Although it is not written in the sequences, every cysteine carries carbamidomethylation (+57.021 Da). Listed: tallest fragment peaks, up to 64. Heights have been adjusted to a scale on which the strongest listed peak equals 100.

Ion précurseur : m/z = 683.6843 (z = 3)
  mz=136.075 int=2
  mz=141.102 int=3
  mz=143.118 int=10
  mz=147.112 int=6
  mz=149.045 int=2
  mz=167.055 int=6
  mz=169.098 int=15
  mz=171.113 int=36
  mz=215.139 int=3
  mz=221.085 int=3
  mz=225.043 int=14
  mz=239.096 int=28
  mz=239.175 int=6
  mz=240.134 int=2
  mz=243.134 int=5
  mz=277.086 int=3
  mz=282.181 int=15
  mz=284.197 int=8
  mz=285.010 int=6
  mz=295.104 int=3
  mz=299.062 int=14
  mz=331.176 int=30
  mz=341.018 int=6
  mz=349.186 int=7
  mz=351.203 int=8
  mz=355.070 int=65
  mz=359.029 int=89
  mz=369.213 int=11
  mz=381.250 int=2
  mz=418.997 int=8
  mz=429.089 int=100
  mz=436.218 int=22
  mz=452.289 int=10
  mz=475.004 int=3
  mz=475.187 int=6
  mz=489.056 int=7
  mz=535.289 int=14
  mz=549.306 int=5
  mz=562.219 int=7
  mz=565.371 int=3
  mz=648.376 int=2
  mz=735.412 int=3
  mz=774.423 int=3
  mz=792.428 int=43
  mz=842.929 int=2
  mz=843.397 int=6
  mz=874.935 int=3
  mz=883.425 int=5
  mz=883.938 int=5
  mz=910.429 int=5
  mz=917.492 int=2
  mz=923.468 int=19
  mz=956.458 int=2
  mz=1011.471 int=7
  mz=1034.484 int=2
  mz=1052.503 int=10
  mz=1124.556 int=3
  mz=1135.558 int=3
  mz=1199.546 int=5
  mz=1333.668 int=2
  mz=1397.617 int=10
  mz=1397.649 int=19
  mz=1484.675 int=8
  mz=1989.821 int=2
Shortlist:
- VALPALSPTM(ox)EMGSIVSW(ox)K (confident)
Mods: oxidation on M10 and oxidation on W18; Chemical formula: C91H149N21O28S2; Theoretical neutral mass: 2048.0322 Da; Mass error: -0.6 ppm; Matched intensity: 39%; Cleavages seen: 16 of 18; Source protein: dihydrolipoyllysine-residue acetyltransferase (LOC113507738, A0A7E5X265); Residues: 72-90; Taxon: Trichoplusia ni; Neutral mass: 2048.031 Da; Order not shown by the fragments: V1-A2, P8-T9
Peaks accounted for:
y1	147.112
y2	349.186
y3	436.218
y4	535.289
y5	648.376
y6	735.412
y7	792.428
y8	923.468
y9	1052.503
y10	1199.546
y12	1397.649
y13	1484.675
y16²⁺	883.425
b2	171.113
b3	284.197
b4	381.250
b5	452.289
b6	565.371
y2-H2O	331.176
y7-H2O	774.423
y9-H2O	1034.484
a2	143.118
ALP internal	282.181
PALS internal	369.213
PTM(ox)E internal	475.187

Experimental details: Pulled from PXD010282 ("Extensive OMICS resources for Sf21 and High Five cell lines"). The study covers Spodoptera frugiperda and Trichoplusia ni. Experimental condition: strain: High Five; material: cells; extract: tryptic peptides, high pH reversed-phase prefractionated; method: MaxQuant Andromeda peak list, HCD FTMS. Digestion enzyme: trypsin. Peaks come from MaxQuant's processed lists, in which most multiply charged fragments are given as 1+.